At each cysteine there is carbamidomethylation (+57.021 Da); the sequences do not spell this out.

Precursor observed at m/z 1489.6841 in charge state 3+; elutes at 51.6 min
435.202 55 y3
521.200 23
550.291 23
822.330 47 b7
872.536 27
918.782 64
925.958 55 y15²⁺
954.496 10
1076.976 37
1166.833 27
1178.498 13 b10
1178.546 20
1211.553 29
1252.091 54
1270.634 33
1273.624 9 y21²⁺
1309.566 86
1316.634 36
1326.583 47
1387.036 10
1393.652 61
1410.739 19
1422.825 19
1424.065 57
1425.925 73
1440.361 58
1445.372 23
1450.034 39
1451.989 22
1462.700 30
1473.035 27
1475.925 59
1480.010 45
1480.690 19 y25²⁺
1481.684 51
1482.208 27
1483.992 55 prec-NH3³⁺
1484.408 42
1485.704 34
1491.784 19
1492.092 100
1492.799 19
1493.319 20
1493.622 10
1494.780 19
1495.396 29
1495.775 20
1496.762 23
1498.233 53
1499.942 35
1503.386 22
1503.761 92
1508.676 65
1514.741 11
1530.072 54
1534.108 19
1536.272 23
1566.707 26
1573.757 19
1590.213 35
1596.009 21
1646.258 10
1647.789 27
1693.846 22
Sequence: GLFDEEMNEILTDPSDDTKGFFDPNTEENLTYLQLMER, probability 60% or something unlisted, probability 40%
Measured neutral mass: 4466.030 Da

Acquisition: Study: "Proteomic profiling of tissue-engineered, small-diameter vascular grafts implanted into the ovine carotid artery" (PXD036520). organism=Ovis aries. The protein sample was treated with trypsin for digestion. Instrument used: timsTOF Pro.